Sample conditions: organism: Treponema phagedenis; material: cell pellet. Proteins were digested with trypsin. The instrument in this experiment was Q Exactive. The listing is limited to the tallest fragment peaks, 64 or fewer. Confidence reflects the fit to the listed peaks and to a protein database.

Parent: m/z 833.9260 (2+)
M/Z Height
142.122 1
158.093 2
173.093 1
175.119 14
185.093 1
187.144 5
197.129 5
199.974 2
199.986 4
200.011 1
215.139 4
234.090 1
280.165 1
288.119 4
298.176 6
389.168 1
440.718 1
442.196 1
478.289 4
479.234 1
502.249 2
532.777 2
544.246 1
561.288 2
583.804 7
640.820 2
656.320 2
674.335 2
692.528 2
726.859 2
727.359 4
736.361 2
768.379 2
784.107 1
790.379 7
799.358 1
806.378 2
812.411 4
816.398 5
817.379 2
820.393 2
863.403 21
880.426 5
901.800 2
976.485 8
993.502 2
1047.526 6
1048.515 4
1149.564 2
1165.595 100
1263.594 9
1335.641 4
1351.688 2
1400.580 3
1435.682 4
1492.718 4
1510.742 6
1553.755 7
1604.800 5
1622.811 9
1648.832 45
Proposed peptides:
* ITTADTALGSEEFRR, 0.99
Modifications: none; Formula: C70H115N21O26; Monoisotopic mass: 1665.8322 Da; Error: +3.1 ppm; Cleavages seen: 9 of 14; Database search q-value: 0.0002; From protein: Tetratricopeptide repeat protein (FUT82_11740, A0A0B7H223); Position in protein: 34-48; Precursor neutral mass: 1665.837 Da; Order not shown by the fragments: T3-A4, G9-E12, F13-R14
Fragment matches: y1-NH3 at 158.093 | internal-TA at 173.093 | y1 at 175.119 | a2 at 187.144 | b2-H2O at 197.129 | b2 at 215.139 | internal-TAD at 288.119 | b3-H2O at 298.176 | internal-TTAD at 389.168 | y7++ at 440.718 | y3 at 478.289 | b5 at 502.249 | y9++ at 532.777 | y11++ at 640.820 | b7-H2O at 656.320 | b7 at 674.335 | y13++ at 726.859 | y14-H2O++ at 768.379 | y6-NH3 at 806.378 | y7-NH3 at 863.403 | y7 at 880.426 | y8-NH3 at 976.485 | y8 at 993.502 | y9-NH3 at 1047.526 | y10 at 1165.595 | y11-NH3 at 1263.594 | y13-NH3 at 1435.682 | b14 at 1492.718 | y14 at 1553.755